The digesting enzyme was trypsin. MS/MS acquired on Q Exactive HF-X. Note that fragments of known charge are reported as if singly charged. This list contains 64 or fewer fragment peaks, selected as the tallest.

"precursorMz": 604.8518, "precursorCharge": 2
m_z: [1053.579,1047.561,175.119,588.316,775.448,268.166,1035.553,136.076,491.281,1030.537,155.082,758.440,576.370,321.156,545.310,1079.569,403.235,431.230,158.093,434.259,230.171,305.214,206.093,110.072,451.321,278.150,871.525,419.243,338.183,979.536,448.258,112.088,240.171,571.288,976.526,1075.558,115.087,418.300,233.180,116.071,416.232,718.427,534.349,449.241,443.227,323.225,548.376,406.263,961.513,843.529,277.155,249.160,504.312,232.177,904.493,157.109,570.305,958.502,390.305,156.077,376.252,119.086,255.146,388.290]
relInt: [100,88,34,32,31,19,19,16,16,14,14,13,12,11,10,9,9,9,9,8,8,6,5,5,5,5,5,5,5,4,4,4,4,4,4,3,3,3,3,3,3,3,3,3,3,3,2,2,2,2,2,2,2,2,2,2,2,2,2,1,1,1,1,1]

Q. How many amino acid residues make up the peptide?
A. Peptide length = 8 residues.

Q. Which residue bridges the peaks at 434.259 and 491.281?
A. The two peaks differ by 57.022; this matches glycine (G), residue mass 57.021.

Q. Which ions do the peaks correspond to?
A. 175.119 [y1 +R], 338.183 [y2 +Y], 718.427 [y6], 775.448 [y7 +G], 434.259 [b1 +(+304.21)-E], 491.281 [b2 +G], 758.440 [b5 +IPG], 871.525 [b6 +L], 157.109 [y1-H2O], 158.093 [y1-NH3], 321.156 [y2-NH3], 588.316 [y5-NH3], 406.263 [a1], 576.370 [a3], 843.529 [a6], 268.166 [internal GIP], 431.230 [internal PGLY], 112.088 [R-NH3 immonium], 136.076 [Y immonium], 305.214 [whole tag]

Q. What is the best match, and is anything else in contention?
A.
#1 (+304.21)-EGIPGLYR	98%

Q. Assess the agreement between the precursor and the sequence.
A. theoretical_mz=604.8516; error=+0.4 ppm.

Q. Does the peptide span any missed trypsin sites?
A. No.

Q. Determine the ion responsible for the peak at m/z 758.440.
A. It is b5 at m/z 758.440: the first 5 residues (EGIPG), charge 1+.

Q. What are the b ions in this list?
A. b1, b2, b5 and b6.